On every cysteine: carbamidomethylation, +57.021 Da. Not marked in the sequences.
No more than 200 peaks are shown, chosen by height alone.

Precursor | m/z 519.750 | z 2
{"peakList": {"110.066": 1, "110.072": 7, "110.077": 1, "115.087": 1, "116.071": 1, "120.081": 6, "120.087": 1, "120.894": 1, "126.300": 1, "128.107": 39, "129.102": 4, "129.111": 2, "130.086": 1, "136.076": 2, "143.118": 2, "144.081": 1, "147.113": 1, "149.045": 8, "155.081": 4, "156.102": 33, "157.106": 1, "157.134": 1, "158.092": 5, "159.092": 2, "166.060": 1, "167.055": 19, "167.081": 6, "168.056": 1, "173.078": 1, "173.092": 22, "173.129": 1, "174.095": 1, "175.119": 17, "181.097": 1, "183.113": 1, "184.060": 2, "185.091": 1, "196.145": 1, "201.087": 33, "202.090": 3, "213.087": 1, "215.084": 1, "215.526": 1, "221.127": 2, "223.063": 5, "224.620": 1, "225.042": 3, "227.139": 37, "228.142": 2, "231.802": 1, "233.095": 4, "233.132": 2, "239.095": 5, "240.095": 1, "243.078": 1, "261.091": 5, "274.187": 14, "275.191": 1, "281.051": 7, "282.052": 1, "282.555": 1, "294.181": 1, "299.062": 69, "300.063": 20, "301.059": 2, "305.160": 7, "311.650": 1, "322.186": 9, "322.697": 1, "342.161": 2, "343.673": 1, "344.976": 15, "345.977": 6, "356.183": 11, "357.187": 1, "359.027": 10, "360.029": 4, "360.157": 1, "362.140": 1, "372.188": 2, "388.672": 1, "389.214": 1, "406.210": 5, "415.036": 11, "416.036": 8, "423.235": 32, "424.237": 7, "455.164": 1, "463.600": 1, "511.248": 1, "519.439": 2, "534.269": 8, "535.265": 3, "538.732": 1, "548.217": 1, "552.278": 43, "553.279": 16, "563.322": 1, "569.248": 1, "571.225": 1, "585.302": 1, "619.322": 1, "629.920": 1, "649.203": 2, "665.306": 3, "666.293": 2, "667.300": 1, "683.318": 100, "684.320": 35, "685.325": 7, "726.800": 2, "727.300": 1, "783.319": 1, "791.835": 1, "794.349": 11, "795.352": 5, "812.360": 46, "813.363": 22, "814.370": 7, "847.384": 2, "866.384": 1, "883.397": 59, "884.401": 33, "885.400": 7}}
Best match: [Acetyl]-LAEMETFR
Chance of being right: 0.99
Share of listed intensity explained: 70%; Bond coverage: 7 of 7; From protein: Ceramide transfer protein (CERT1, Q9Y5P4); Protein positions: 161-168; Taxon: Homo sapiens; Observed mass: 1037.485 Da
Peak labels:
* 120.08 = imm F
* 128.11 = a1
* 129.11 = a1 M+1
* 156.10 = b1
* 157.11 = b1 M+1
* 158.09 = y1-NH3
* 173.09 = int AE-CO
* 174.10 = int AE-CO M+1
* 175.12 = y1
* 201.09 = int AE
* 202.09 = int AE M+1
* 227.14 = b2
* 228.14 = b2 M+1
* 233.10 = int EM-CO
* 243.08 = int EM-H2O
* 261.09 = int EM
* 305.16 = y2-NH3
* 322.19 = y2
* 342.16 = y5(2+)
* 356.18 = b3
* 357.19 = b3 M+1
* 362.14 = int MET
* 406.21 = y3-NH3
* 423.24 = y3
* 424.24 = y3 M+1
* 534.27 = y4-H2O
* 552.28 = y4
* 553.28 = y4 M+1
* 665.31 = y5-H2O
* 666.29 = y5-NH3
* 667.30 = y5-NH3 M+1
* 683.32 = y5
* 684.32 = y5 M+1
* 685.33 = y5 M+2
* 794.35 = y6-H2O
* 795.35 = y6-H2O M+1
* 812.36 = y6
* 813.36 = y6 M+1
* 814.37 = y6 M+2
* 883.40 = y7
* 884.40 = y7 M+1
* 885.40 = y7 M+2

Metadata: The sample material stems from Homo sapiens. Proteolysis was carried out with trypsin. For these spectra the fragmentation method was HCD.